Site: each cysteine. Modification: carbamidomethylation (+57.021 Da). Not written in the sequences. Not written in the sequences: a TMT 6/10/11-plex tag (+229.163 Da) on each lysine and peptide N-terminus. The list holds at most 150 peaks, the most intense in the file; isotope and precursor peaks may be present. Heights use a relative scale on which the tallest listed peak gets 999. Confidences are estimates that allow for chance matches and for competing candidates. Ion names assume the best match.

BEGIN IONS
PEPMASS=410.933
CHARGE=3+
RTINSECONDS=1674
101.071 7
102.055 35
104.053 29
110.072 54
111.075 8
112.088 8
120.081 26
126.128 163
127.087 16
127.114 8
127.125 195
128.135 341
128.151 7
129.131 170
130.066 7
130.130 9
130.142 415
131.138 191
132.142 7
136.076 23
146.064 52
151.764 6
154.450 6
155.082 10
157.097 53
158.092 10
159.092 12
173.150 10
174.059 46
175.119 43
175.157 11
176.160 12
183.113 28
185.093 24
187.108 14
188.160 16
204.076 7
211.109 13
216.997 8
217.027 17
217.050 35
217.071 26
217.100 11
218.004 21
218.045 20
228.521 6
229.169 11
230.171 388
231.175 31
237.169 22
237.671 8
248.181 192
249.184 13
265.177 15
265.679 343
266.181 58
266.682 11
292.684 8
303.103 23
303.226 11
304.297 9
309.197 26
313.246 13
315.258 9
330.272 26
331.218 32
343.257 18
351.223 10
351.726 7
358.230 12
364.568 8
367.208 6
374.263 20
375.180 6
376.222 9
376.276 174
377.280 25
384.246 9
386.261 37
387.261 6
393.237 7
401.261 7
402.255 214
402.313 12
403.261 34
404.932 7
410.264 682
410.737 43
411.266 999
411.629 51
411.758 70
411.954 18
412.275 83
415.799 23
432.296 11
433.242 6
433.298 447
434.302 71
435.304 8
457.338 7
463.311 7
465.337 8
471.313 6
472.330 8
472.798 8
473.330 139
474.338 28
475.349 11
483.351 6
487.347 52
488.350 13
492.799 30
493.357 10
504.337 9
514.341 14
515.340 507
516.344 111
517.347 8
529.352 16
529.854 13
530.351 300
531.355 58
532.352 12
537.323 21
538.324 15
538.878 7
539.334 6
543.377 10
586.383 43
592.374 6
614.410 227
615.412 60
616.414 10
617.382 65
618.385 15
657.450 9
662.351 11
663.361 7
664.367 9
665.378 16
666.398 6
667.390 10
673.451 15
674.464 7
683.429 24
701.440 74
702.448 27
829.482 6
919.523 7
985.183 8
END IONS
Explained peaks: y1 +K = 376.276 | y2 +G = 433.298 | y3 +P = 530.351 | y3 2+ = 265.679 | y4 +S = 617.382 | y4 2+ = 309.197 | b1 +T = 331.218 | b2 +A = 402.255 | b3 +L = 515.340 | b4 +V = 614.410 | b5 +S = 701.440 | b2-H2O = 384.246 | b5-H2O = 683.429 | a1 = 303.226 | a2 = 374.263 | a3 = 487.347 | a5 = 673.451 | p-H2O 3+ = 404.932 | internal PG-CO = 127.087 | internal PG = 155.082 | internal SP-CO = 157.097 | internal SP = 185.093 | internal VS = 187.108 | intact tag = 230.171 | reporter = 126.128 | reporter = 127.125 | reporter = 128.135 | reporter = 129.131 | reporter = 130.130 | reporter = 130.142 | reporter = 131.138 | reporter M+1 = 132.142 | intact tag M+1 = 231.175 | y3 2+ M+1 = 266.181 | y3 2+ M+2 = 266.682 | y1 M+1 = 377.280 | b2 M+1 = 403.261 | y2 M+1 = 434.302 | y2 M+2 = 435.304 | a3 M+1 = 488.350 | b3 M+1 = 516.344 | b3 M+2 = 517.347 | y3 M+1 = 531.355 | b4 M+1 = 615.412 | b4 M+2 = 616.414 | y4 M+1 = 618.385 | b5 M+1 = 702.448
Likeliest peptide: TALVSPGK, probability 0.99
PTMs: only the fixed ones
Chemical formula: C50[13C]8H101N11[15N]2O15
Backbone bonds with an ion: 7 of 7
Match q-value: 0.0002
Protein match: G protein-regulated inducer of neurite outgrowth 1 (Gprin1, A0A8I6AJM0)
Species: Rattus norvegicus
Order not shown by the fragments: none

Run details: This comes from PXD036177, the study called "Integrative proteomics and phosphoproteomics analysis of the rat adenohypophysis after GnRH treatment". Sampled organism(s): Rattus norvegicus. Conditions of this sample: material: adenohypophysis; multiplexed conditions: negative control and GnRH (gonadorelin) treated. Protease used: trypsin. The measurements used Q Exactive HF as the mass spectrometer and HCD for fragmentation.